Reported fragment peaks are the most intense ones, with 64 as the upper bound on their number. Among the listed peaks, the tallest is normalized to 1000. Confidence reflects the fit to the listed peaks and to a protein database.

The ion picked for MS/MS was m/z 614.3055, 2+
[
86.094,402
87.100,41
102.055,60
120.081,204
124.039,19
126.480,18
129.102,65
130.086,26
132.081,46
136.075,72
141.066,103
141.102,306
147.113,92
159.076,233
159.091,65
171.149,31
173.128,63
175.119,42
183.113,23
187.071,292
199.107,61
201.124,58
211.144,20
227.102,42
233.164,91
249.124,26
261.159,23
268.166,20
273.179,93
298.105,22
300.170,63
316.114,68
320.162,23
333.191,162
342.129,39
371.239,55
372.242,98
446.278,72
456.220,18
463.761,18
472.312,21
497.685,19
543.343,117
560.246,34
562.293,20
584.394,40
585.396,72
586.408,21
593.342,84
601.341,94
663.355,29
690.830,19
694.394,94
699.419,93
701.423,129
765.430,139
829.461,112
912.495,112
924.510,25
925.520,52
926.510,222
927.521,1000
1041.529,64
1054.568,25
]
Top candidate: GEEFATFLWK
Certainty: very strong, 99%
PTMs: none
Theoretical neutral mass: 1226.5972 Da
Error: -0.6 ppm
Taxon: Sordaria macrospora
Precursor neutral mass: 1226.596 Da
Stretches of unproven order: G1-E2
Ion assignments:
[
86.094,402 <Imm-L/I>
87.100,41 <unassigned>
102.055,60 <Imm-E>
120.081,204 <Imm-F>
124.039,19 <unassigned>
126.480,18 <unassigned>
129.102,65 <y1-H2O+>
130.086,26 <y1-NH3+>
132.081,46 <unassigned>
136.075,72 <unassigned>
141.066,103 <unassigned>
141.102,306 <unassigned>
147.113,92 <y1+>
159.076,233 <a2+>
159.091,65 <Imm-W>
171.149,31 <unassigned>
173.128,63 <unassigned>
175.119,42 <unassigned>
183.113,23 <unassigned>
187.071,292 <b2+>
199.107,61 <unassigned>
201.124,58 <unassigned>
211.144,20 <unassigned>
227.102,42 <unassigned>
233.164,91 <unassigned>
249.124,26 <unassigned>
261.159,23 <unassigned>
268.166,20 <unassigned>
273.179,93 <unassigned>
298.105,22 <b3-H2O+>
300.170,63 <unassigned>
316.114,68 <b3+>
320.162,23 <int FAT>
333.191,162 <y2+>
342.129,39 <unassigned>
371.239,55 <unassigned>
372.242,98 <unassigned>
446.278,72 <y3+>
456.220,18 <unassigned>
463.761,18 <unassigned>
472.312,21 <unassigned>
497.685,19 <unassigned>
543.343,117 <unassigned>
560.246,34 <unassigned>
562.293,20 <unassigned>
584.394,40 <unassigned>
585.396,72 <unassigned>
586.408,21 <unassigned>
593.342,84 <y4+>
601.341,94 <unassigned>
663.355,29 <unassigned>
690.830,19 <unassigned>
694.394,94 <y5+>
699.419,93 <unassigned>
701.423,129 <unassigned>
765.430,139 <y6+>
829.461,112 <unassigned>
912.495,112 <y7+>
924.510,25 <unassigned>
925.520,52 <unassigned>
926.510,222 <unassigned>
927.521,1000 <unassigned>
1041.529,64 <y8+>
1054.568,25 <unassigned>
]

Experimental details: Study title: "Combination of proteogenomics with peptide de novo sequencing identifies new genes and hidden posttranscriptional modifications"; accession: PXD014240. The sample derives from Sordaria macrospora. Sample details: strain: R19027 (wild type); genotype: wild type; genome: PRJNA391581; material: mycelium; time: 7 days; medium: BMM liquid medium; method: trypsin digestion, pH 8. Protease used: trypsin.